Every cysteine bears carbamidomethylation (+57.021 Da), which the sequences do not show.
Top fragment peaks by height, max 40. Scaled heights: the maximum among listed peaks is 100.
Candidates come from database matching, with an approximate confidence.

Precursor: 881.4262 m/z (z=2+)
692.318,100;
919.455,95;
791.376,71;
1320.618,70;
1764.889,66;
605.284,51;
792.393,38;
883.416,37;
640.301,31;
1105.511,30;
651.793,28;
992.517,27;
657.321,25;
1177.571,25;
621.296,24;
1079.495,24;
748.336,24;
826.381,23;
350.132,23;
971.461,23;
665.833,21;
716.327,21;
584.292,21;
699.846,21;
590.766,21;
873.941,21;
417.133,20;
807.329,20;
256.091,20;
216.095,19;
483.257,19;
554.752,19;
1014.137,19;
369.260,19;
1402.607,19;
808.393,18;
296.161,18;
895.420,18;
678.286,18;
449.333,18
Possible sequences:
  EALQGSAWQVSSEDVR, probability 0.90
Modified residues: none; Molecular formula: C74H116N22O28; Share of listed intensity explained: 47%; Backbone bonds with an ion: 6 of 15; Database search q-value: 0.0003; Protein match: Ribosomal biogenesis protein LAS1L (Las1l, A2BE28); Residues: 672-687; Measured neutral mass: 1760.838 Da
Peak annotations:
* 605.284 = y5
* 692.318 = y6 +S
* 791.376 = y7 +V
* 919.455 = y8 +Q
* 1105.511 = y9 +W
* 1320.618 = y12 +GSA
* 657.321 = b7
* 971.461 = b9 +WQ
* 716.327 = y13-NH3(2+)
* 808.393 = y15-NH3(2+)
* 296.161 = b3-H2O
* 640.301 = b7-NH3
* 826.381 = b8-NH3

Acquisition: This one is from Mus musculus. Sample details: material: sperm from caudal epididymis; time: 8 weeks old; multiplexed genotypes: Tmem232 knockout and wild type. Protease used: trypsin. The mass spectrometer was timsTOF Pro. The software merged each recognised isotope cluster into one peak at charge 1.